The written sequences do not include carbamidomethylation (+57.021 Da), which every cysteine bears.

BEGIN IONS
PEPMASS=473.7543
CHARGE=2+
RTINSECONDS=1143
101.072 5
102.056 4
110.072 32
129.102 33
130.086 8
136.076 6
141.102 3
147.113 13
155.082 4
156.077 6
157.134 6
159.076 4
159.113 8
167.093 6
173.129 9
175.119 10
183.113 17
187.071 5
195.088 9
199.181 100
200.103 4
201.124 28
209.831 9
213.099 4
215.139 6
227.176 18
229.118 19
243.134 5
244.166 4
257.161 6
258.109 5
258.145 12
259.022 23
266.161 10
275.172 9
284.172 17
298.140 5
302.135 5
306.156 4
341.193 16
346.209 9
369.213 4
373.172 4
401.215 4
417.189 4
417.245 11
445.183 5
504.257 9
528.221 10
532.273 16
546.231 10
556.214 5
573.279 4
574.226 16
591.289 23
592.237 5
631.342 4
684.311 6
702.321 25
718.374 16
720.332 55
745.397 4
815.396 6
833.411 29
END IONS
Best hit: IIESYGHK, probability 99%
Modifications: none | Elemental formula: C43H67N11O13 | Calculated monoisotopic mass: 945.4920 Da | Share of listed intensity explained: 56% | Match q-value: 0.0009 | Stretches of unproven order: none
Peaks accounted for: 147.113 (y1), 284.172 (y2), 341.193 (y3), 504.257 (y4), 591.289 (y5), 720.332 (y6), 833.411 (y7), 227.176 (b2), 129.102 (y1-H2O), 130.086 (y1-NH3), 266.161 (y2-H2O), 573.279 (y5-H2O), 702.321 (y6-H2O), 199.181 (a2), 167.093 (int. GH-CO), 195.088 (int. GH), 215.139 (int. IE-CO), 243.134 (int. IE), 445.183 (int. SYGH), 102.056 (imm(E)), 110.072 (imm(H)), 136.076 (imm(Y))
Apparently also in the isolation window: LDSVDAAQK, 2+, precursor 473.75. Ions: 229.118 (b2), 275.172 (y2), 346.209 (y3), 417.245 (y4), 532.273 (y5), 631.342 (y6), 718.374 (y7)

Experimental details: The sample derives from Macrostomum lignano. Experimental condition: strain: DV1. The digest was prepared with trypsin. Peptides were fragmented with HCD and the spectra were recorded on Q Exactive.